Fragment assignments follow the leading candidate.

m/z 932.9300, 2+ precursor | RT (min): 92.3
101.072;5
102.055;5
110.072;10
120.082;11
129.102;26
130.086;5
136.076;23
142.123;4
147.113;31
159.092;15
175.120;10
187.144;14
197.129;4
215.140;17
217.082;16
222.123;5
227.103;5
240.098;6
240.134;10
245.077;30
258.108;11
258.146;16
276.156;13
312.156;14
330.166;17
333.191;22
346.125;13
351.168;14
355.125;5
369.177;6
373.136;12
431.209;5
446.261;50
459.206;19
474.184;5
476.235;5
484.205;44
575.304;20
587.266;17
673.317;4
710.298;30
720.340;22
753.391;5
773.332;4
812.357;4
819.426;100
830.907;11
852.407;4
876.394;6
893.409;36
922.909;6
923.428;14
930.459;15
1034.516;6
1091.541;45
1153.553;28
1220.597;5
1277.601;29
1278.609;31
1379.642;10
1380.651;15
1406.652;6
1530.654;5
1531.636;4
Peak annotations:
- y1, 147.113
- y2, 276.156
- y4, 446.261
- y5, 575.304
- y7, 819.426
- y9, 1034.516
- y10, 1091.541
- y12, 1277.601
- b2, 215.140
- b3, 330.166
- b4, 459.206
- b5, 587.266
- b7, 773.332
- y1-H2O, 129.102
- y1-NH3, 130.086
- y2-H2O, 258.146
- y8-NH3, 930.459
- b2-H2O, 197.129
- b3-H2O, 312.156
- a2, 187.144
- parent-H2O 2+, 923.428
- internal-TD, 217.082
- internal-EQ-H2O, 240.098
- internal-DE, 245.077
- internal-EQ, 258.108
- internal-TDE, 346.125
- internal-DEQ-H2O, 355.125
- internal-DEQ, 373.136
- internal-TDEQ, 474.184
- internal-PFEGLE, 673.317
- Q immonium, 101.072
- E immonium, 102.055
- F immonium, 120.082
- y12 iso1, 1278.609
Best hit: LTDEQGEGSQPFEGLEK with an M+1 precursor
Conf.: 85%
Next best: LTDEQ[Deamidated]GEGSQPFEGLEK, probability 5%
The 1 Da shift has two readings: isotope or deamidation.
Theoretical neutral mass: 1862.8534 Da
Intensity explained: 63%
Bonds covered: 11 of 16
Source protein: Autophagy-related protein 2 homolog B (ATG2B, Q96BY7)

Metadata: Sampled organism(s): Homo sapiens. Recorded for this sample: material: prostate tissue, FFPE radical prostatectomy; method: Super-SILAC spike-in standard, Q Exactive; extract: whole cell protein extract, FASP digest, SAX fractionation. Cleaved with trypsin. Fragmented by HCD.